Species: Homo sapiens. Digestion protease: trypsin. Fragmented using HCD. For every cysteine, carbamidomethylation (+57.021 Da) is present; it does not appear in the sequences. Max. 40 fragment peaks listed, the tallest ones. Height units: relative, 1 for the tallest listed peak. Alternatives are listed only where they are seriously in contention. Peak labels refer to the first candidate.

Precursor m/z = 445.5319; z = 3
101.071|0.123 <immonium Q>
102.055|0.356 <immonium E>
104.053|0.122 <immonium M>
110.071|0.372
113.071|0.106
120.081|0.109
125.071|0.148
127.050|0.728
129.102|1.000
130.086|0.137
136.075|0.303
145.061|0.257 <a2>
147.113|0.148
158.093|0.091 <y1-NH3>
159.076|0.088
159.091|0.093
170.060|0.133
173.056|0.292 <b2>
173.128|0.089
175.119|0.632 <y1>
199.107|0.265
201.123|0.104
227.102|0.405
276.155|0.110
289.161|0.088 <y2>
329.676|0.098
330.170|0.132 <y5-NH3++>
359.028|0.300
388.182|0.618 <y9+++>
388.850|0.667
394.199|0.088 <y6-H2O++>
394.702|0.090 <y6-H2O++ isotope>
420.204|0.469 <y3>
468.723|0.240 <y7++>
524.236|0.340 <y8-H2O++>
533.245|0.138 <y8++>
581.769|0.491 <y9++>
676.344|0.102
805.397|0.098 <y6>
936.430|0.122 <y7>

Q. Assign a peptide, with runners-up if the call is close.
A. GDPEMEQKMNR
Certainty: 0.99